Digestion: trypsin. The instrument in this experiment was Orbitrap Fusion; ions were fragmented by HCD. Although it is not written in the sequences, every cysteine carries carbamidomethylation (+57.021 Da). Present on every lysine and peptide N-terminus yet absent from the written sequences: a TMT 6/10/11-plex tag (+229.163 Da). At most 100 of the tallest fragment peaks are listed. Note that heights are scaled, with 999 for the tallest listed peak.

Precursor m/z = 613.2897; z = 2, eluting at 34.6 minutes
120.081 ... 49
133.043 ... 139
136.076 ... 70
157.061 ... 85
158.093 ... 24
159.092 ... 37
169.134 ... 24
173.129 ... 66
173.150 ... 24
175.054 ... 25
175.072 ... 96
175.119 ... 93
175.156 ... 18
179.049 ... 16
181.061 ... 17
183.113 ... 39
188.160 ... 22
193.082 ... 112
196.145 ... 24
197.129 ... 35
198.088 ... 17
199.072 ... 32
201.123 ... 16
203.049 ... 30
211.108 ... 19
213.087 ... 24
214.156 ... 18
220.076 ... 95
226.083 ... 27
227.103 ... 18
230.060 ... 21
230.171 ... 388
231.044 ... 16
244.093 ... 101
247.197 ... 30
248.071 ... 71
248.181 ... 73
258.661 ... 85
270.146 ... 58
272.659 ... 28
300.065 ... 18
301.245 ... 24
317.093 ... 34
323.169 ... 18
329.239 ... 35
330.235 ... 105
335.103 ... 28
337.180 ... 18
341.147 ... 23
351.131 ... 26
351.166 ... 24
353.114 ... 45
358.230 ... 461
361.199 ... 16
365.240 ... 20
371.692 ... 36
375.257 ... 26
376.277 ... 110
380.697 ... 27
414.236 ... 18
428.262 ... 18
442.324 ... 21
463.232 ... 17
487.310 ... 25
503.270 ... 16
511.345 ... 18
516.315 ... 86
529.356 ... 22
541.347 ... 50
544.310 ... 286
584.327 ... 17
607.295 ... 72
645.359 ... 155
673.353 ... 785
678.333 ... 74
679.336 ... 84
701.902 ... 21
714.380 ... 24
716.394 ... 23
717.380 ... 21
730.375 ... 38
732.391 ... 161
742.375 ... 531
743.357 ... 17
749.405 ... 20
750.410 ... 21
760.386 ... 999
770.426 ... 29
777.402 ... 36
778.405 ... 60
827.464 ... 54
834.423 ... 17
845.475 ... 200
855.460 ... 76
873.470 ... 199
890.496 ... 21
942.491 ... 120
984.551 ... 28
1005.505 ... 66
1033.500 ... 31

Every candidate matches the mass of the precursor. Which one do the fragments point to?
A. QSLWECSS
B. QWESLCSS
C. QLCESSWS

B
b and y ions matched in the spectrum: 5 for A, 8 for B and 2 for C.

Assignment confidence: confident
Annotated peaks: 760.39 is b4, 673.35 is b3, 742.38 is b4-H2O, 358.23 is b1, 230.17 is cleaved tag, 544.31 is b2, 845.48 is a5, 873.47 is b5, 732.39 is a4, 645.36 is a3, 133.04 is imm C(cam), 193.08 is y2, 330.24 is a1, 175.07 is y2-H2O, 220.08 is internal CS-CO, 516.32 is a2, 855.46 is b5-H2O, 248.07 is internal CS, 1005.51 is a6, 173.13 is internal SL-CO, 353.11 is y3, 183.11 is internal SL-H2O, 159.09 is imm W, 1033.50 is b6, 335.10 is y3-H2O, 230.06 is internal CS-H2O, 743.36 is b4-NH3, 201.12 is internal SL